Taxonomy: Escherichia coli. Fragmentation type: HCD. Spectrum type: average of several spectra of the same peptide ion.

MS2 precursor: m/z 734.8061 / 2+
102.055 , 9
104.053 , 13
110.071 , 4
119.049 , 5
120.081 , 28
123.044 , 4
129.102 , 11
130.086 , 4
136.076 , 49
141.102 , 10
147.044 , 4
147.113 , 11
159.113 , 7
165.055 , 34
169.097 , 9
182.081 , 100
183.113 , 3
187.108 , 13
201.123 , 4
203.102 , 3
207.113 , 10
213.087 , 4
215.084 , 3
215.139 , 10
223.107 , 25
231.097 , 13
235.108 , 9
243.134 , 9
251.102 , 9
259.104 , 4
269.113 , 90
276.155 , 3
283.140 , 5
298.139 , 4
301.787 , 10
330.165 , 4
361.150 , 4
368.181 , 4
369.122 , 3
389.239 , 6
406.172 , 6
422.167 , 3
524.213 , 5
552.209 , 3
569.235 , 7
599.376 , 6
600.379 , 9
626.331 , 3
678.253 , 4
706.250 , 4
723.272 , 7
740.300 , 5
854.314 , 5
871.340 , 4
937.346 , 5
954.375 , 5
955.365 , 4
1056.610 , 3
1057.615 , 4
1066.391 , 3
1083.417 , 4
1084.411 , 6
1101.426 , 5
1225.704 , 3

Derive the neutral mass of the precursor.
From (m/z − 1.00728) × 2 we get 1467.598 Da.

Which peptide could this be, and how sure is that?
FSGNYGNMTEVSY (0.99)

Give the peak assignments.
[(182.081, "y1"), (269.113, "y2"), (368.181, "y3"), (235.108, "b2"), (406.172, "b4"), (569.235, "b5"), (740.300, "b7"), (871.340, "b8"), (1101.426, "b10"), (251.102, "y2-H2O"), (552.209, "b5-NH3"), (723.272, "b7-NH3"), (854.314, "b8-NH3"), (954.375, "b9-H2O"), (955.365, "b9-NH3"), (1083.417, "b10-H2O"), (1084.411, "b10-NH3"), (207.113, "a2"), (159.113, "internal-VS-CO"), (169.097, "internal-VS-H2O"), (187.108, "internal-VS"), (203.102, "internal-TE-CO"), (213.087, "internal-TE-H2O"), (231.097, "internal-TE"), (259.104, "internal-SGN"), (330.165, "internal-TEV"), (422.167, "internal-SGNY"), (102.055, "immonium E"), (104.053, "immonium M"), (120.081, "immonium F"), (136.076, "immonium Y")]

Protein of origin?
Protein YdgH (ydgH, P76177), residues 267 to 279.

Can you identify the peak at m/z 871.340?
The peak at m/z 871.340 belongs to b8, i.e. the first 8 residues (FSGNYGNM), charge 1+.

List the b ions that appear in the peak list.
b2, b4, b5, b7, b8 and b10.